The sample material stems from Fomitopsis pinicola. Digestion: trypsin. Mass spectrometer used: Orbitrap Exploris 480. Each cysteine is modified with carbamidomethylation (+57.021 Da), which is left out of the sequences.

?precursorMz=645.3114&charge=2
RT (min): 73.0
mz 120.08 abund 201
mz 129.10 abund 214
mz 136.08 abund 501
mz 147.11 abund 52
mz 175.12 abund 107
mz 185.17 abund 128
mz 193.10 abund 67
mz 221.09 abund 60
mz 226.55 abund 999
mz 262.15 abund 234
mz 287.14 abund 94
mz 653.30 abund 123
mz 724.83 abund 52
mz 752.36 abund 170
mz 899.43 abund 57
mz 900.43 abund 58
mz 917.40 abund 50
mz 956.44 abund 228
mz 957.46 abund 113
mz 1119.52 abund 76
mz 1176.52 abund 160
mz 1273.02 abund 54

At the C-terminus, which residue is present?
The residue is arginine (R).

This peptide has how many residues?
11 residues.

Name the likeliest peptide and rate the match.
- IGYGFVEFDSR - 99%

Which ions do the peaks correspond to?
* 175.12 = y(1)
* 262.15 = y(2)
* 653.30 = y(5)
* 752.36 = y(6)
* 899.43 = y(7)
* 956.44 = y(8)
* 1119.52 = y(9)
* 1176.52 = y(10)
* 193.10 = int GY-CO
* 221.09 = int GY
* 120.08 = imm(F)
* 136.08 = imm(Y)
* 900.43 = y(7) M+1

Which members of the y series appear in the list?
y1, y2, y5, y6, y7, y8, y9 and y10.

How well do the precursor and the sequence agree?
The m/z should be 645.3117 in theory, so the error is -0.4 ppm.

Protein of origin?
RNA-binding domain-containing protein (FOMPIDRAFT_1022013, S8EJI9, Fomitopsis schrenkii), residues 123 to 133.

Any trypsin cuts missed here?
No.